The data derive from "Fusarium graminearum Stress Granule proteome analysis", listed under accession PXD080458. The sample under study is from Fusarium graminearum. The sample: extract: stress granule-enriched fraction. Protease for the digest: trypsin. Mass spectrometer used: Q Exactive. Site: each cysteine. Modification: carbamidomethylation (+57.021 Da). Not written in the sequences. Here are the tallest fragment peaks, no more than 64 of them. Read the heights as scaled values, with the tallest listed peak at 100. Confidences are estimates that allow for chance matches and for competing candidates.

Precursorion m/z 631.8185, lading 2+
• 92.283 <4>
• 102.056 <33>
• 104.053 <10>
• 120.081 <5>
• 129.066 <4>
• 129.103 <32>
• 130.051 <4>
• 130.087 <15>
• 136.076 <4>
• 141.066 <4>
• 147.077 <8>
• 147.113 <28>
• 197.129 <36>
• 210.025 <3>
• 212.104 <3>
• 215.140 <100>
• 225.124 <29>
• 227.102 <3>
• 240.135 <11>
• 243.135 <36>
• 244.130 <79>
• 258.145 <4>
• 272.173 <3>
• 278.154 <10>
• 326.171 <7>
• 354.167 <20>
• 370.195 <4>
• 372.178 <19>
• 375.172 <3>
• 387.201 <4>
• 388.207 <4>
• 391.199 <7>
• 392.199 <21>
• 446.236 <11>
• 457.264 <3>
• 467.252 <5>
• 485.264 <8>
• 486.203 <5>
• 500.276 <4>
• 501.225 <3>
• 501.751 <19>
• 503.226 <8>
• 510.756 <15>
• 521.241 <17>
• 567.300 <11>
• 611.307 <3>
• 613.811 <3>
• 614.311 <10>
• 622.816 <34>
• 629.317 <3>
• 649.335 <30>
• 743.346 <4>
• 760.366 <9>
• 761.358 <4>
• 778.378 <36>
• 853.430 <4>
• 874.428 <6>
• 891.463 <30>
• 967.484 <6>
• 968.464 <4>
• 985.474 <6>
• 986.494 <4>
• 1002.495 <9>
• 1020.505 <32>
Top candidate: ELELEKENMK
Confidence: 0.99
PTMs: none
Chemical formula: C53H91N13O20S
Calculated monoisotopic mass: 1261.6224 Da
Precursor mass error: +0.0 ppm
Matched intensity: 76%
Protein match: Transcription elongation factor (FUG_LOCUS258000, A0A2H3FT26)
Taxon: Gibberella zeae
Measured neutral mass: 1261.622 Da
Residues the ladder does not order: none
What each peak is:
• 92.283 <4> <unassigned>
• 102.056 <33> <a1>
• 104.053 <10> <M immonium>
• 120.081 <5> <unassigned>
• 129.066 <4> <unassigned>
• 129.103 <32> <y1-H2O>
• 130.051 <4> <unassigned>
• 130.087 <15> <y1-NH3>
• 136.076 <4> <unassigned>
• 141.066 <4> <unassigned>
• 147.077 <8> <unassigned>
• 147.113 <28> <y1>
• 197.129 <36> <unassigned>
• 210.025 <3> <unassigned>
• 212.104 <3> <unassigned>
• 215.140 <100> <a2>
• 225.124 <29> <b2-H2O>
• 227.102 <3> <unassigned>
• 240.135 <11> <int. EK-H2O>
• 243.135 <36> <b2>
• 244.130 <79> <unassigned>
• 258.145 <4> <int. EK>
• 272.173 <3> <unassigned>
• 278.154 <10> <y2>
• 326.171 <7> <unassigned>
• 354.167 <20> <b3-H2O>
• 370.195 <4> <unassigned>
• 372.178 <19> <b3>
• 375.172 <3> <y3-NH3>
• 387.201 <4> <unassigned>
• 388.207 <4> <unassigned>
• 391.199 <7> <unassigned>
• 392.199 <21> <y3>
• 446.236 <11> <y7^2+>
• 457.264 <3> <a4>
• 467.252 <5> <b4-H2O>
• 485.264 <8> <b4>
• 486.203 <5> <unassigned>
• 500.276 <4> <int. ELEK>
• 501.225 <3> <unassigned>
• 501.751 <19> <y8-H2O^2+>
• 503.226 <8> <y4-H2O>
• 510.756 <15> <y8^2+>
• 521.241 <17> <y4>
• 567.300 <11> <y9^2+>
• 611.307 <3> <unassigned>
• 613.811 <3> <unassigned>
• 614.311 <10> <b5>
• 622.816 <34> <prec-H2O^2+>
• 629.317 <3> <unassigned>
• 649.335 <30> <y5>
• 743.346 <4> <unassigned>
• 760.366 <9> <y6-H2O>
• 761.358 <4> <y6-NH3>
• 778.378 <36> <y6>
• 853.430 <4> <b7-H2O>
• 874.428 <6> <y7-NH3>
• 891.463 <30> <y7>
• 967.484 <6> <b8-H2O>
• 968.464 <4> <b8-NH3>
• 985.474 <6> <unassigned>
• 986.494 <4> <unassigned>
• 1002.495 <9> <y8-H2O>
• 1020.505 <32> <y8>